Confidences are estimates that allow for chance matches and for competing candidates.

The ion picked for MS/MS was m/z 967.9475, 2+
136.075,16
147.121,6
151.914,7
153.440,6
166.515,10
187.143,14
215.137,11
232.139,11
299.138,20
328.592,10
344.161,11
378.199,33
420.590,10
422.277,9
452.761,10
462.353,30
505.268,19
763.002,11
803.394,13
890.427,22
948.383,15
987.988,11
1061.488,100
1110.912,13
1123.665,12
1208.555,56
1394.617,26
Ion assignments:
ion	m/z
imm. Y	136.08
a2	187.14
b2	215.14
y2	232.14
b3	378.20
y5	505.27
y9	803.39
y10	890.43
y12	1061.49
y13	1208.56
y15	1394.62
Interpretation: TLYYGEFGNSGPGSSVSGR (0.99)
Modifications: none; Elemental formula: C84H123N23O30; Calculated monoisotopic mass: 1933.8806 Da; Precursor error: -0.1 ppm; Backbone bonds with an ion: 9 of 18; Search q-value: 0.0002; Precursor neutral mass: 1933.880 Da; Order not fixed by the main ion series: T1-L2, G5-E6, G8-N9, G11-S14, S15-S17, G18-R19

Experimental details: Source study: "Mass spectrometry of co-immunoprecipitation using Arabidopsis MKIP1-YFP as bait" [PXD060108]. The analysed material came from Arabidopsis thaliana. enzyme=trypsin. Run on Q Exactive. Charge deconvolution was applied to those fragments whose charge was readable.